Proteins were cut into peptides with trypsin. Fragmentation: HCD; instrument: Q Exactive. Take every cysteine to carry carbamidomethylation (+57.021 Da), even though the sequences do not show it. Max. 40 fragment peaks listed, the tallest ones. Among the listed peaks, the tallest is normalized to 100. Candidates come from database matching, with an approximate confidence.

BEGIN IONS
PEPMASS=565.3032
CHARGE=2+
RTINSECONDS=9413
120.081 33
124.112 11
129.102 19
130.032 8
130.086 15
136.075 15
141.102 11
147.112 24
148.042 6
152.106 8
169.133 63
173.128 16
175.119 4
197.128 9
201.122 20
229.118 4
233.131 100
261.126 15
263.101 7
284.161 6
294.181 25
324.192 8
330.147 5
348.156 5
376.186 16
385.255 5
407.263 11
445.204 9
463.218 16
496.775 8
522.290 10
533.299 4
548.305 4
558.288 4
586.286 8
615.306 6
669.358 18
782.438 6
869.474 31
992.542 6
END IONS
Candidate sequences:
1. M(ox)ISIFDLFK: almost certain, 99%
Error: +2.6 ppm | Backbone bonds with an ion: 7 of 8 | Order not fixed by the main ion series: M1-I2
Explained peaks: 147.11 is y1; 294.18 is y2; 407.26 is y3; 522.29 is y4; 669.36 is y5; 782.44 is y6; 869.47 is y7; 261.13 is b2; 348.16 is b3; 129.10 is y1-H2O; 130.09 is y1-NH3; 197.13 is b2-CH4SO; 284.16 is b3-CH4SO; 330.15 is b3-H2O; 233.13 is a2; 533.30 is precursor-CH4SO^2+; 173.13 is internal IS-CO; 201.12 is internal IS; 229.12 is internal DL; 263.10 is internal FD; 376.19 is internal IFD; 463.22 is internal SIFD; 120.08 is F immonium